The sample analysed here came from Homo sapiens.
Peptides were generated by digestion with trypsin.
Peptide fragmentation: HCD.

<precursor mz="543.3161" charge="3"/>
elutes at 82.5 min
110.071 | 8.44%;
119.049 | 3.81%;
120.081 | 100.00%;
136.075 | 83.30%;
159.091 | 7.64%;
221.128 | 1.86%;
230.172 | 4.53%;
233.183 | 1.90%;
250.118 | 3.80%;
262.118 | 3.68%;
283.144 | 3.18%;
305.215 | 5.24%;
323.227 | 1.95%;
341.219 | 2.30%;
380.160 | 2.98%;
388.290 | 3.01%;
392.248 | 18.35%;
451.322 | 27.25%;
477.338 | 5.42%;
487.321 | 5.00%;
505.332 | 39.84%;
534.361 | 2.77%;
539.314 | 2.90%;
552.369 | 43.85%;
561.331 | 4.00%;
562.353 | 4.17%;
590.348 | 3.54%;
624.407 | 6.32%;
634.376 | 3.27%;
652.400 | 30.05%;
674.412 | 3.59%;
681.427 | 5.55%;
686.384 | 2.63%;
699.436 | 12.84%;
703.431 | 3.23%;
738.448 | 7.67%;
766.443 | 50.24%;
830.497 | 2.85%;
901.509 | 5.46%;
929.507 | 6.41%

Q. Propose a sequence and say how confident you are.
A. (+304.21)-YGAGIYFTK(+304.21), 95%

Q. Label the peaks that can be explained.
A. y1 at 451.322, y2 at 552.369, y3 at 699.436, b5 at 766.443, b6 at 929.507, y2-H2O at 534.361, y3-H2O at 681.427, y3-H2O++ at 341.219, a5 at 738.448, a6 at 901.509, imm(F) at 120.081, imm(Y) at 136.075, tag ion at 305.215

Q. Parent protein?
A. Protein mono-ADP-ribosyltransferase PARP9 (PARP9, Q8IXQ6), residues 732 to 740.

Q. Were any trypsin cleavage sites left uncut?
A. Zero.

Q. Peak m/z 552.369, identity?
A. The signal at m/z 552.369 corresponds to y2, namely the last 2 residues (TK), charge 1+.